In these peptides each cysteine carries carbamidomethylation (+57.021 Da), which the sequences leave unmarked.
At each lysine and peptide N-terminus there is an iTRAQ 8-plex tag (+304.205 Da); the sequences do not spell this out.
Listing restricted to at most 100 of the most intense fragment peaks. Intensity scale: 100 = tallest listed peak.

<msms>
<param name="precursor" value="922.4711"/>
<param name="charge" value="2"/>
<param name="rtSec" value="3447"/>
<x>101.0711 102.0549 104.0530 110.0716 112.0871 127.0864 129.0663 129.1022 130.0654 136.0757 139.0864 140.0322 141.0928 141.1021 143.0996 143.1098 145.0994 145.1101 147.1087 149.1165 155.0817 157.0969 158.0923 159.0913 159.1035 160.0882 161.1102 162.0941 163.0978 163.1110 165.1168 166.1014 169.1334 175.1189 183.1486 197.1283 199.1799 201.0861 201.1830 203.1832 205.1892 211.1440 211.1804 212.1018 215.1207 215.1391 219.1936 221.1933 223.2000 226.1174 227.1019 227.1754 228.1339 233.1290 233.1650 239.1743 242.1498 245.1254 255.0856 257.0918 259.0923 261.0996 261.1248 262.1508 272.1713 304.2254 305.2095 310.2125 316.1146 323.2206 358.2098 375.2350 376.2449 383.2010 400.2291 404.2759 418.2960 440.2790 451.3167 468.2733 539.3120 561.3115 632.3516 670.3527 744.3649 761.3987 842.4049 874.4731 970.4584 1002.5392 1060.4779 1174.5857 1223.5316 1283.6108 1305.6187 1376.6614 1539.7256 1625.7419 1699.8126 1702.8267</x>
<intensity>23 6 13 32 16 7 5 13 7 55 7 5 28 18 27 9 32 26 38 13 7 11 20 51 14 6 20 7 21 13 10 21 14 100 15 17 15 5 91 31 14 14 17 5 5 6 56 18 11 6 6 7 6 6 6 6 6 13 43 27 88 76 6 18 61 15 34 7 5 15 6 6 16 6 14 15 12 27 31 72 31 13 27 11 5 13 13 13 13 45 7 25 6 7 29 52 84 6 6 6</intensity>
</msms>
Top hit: YAMGDQIEAWLSR - secure
Mods: only the fixed ones; Theoretical neutral mass: 1842.9241 Da; Error: +1.9 ppm; Observed mass: 1842.928 Da; Order not shown by the fragments: G4-D5
Assignments: 101.0711 = Q immonium; 102.0549 = E immonium; 104.0530 = M immonium; 112.0871 = R-NH3 immonium; 136.0757 = Y immonium; 158.0923 = y1-NH3; 159.0913 = W immonium; 175.1189 = y1; 245.1254 = y2-NH3; 262.1508 = y2; 305.2095 = whole tag; 358.2098 = y3-NH3; 375.2350 = y3; 440.2790 = a1; 468.2733 = b1; 539.3120 = b2; 561.3115 = y4; 632.3516 = y5; 670.3527 = b3; 744.3649 = y6-NH3; 761.3987 = y6; 842.4049 = b5; 874.4731 = y7; 970.4584 = b6; 1002.5392 = y8; 1174.5857 = y10; 1283.6108 = b9; 1305.6187 = y11; 1376.6614 = y12

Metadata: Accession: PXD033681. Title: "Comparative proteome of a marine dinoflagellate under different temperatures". The analysed material came from Prorocentrum donghaiense. Conditions of this sample: material: cells; medium: K medium in filtered seawater (30 psu); itraq mix: 19, 22, 25 and 28 °C, two biological replicates each. The protein sample was treated with trypsin for digestion. Acquisition details: instrument Q Exactive, fragmentation HCD.